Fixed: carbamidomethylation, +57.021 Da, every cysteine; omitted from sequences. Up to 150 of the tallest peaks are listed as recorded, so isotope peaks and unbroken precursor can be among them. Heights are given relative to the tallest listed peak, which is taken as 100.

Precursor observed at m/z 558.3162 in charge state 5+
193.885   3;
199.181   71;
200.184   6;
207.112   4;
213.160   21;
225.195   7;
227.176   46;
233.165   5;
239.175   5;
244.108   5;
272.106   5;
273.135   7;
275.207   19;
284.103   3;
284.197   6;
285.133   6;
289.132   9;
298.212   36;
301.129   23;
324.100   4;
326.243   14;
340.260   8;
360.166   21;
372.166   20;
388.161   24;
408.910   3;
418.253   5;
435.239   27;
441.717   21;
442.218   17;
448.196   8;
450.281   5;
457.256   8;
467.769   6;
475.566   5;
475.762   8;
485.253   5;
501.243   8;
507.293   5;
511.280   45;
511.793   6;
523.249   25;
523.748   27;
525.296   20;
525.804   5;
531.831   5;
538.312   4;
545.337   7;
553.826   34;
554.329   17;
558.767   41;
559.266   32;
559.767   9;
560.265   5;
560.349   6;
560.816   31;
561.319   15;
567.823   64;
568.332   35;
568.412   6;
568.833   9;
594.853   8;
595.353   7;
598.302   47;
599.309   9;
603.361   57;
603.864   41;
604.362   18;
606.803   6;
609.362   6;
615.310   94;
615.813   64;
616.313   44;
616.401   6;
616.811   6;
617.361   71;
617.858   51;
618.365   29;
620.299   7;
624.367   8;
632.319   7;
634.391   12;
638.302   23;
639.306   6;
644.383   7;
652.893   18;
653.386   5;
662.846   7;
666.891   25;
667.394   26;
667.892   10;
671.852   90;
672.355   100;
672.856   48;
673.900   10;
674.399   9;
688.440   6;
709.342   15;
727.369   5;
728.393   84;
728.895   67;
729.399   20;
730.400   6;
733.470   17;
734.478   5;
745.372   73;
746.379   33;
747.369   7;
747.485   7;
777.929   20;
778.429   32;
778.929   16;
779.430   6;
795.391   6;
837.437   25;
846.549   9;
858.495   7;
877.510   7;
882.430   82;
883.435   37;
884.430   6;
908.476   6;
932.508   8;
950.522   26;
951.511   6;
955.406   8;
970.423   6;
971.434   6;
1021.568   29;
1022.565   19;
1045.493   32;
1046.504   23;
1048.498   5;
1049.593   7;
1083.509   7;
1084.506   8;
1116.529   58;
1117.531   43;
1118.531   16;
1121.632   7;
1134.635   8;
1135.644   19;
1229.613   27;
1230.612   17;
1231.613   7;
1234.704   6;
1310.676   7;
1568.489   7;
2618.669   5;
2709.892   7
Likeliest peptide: SGGWLHAKLALVVLLLAYHFYCKK
Certainty: 99%
Modified residues: only the fixed ones
Calculated mass: 2786.5458 Da
Mass error: -0.4 ppm
Bond coverage: 19 of 23
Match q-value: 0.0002
Protein match: Protoporphyrinogen IX oxidase (HP_1484, O26018)
Precursor neutral mass: 2786.545 Da
Annotation: internal LL-CO at 199.181, internal LL-CO M+1 at 200.184, internal LV at 213.160, internal LL at 227.176, internal GW at 244.108, internal YH-CO at 273.135, y2 at 275.207, internal ALV at 284.197, internal HF at 285.133, internal CK at 289.132, internal LAL at 298.212, internal YH at 301.129, internal YC at 324.100, internal VLL at 326.243, internal LLL at 340.260, a4 at 360.166, internal AYH at 372.166, b4 at 388.161, y3 at 435.239, y6^2 at 441.717, y6^2 M+1 at 442.218, internal YHF at 448.196, internal LHAK at 450.281, b9^2 at 475.762, internal LAYH at 485.253, b5 at 501.243, b10^2 at 511.280, y7^2 at 523.249, y7^2 M+1 at 523.748, b11^2 at 567.823, y4 at 598.302, y4 M+1 at 599.309, y9-NH3^2 at 606.803, y9^2 at 615.310, y9^2 M+1 at 615.813, y9^2 M+2 at 616.313, y9^2 M+3 at 616.811, b12^2 at 617.361, b12^2 M+1 at 617.858, b12^2 M+2 at 618.365, b6-H2O at 620.299, b6 at 638.302, b6 M+1 at 639.306, b13^2 at 666.891, b13^2 M+1 at 667.394, b13^2 M+2 at 667.892, y10^2 at 671.852, y10^2 M+1 at 672.355, y10^2 M+2 at 672.856, b7 at 709.342, y11^2 at 728.393, y11^2 M+1 at 728.895, y11^2 M+2 at 729.399, y5 at 745.372, y5 M+1 at 746.379, y12^2 at 777.929, y12^2 M+1 at 778.429, y12^2 M+2 at 778.929, y12^2 M+3 at 779.430, b8 at 837.437, y6 at 882.430, y6 M+1 at 883.435, b9-H2O at 932.508, b9 at 950.522, b10 at 1021.568, b10 M+1 at 1022.565, y7 at 1045.493, y7 M+1 at 1046.504, y8 at 1116.529, y8 M+1 at 1117.531, y8 M+2 at 1118.531, b11 at 1134.635, y19-NH3^2 at 1135.644, y9 at 1229.613, y9 M+1 at 1230.612, y9 M+2 at 1231.613

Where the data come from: The digestion used trypsin.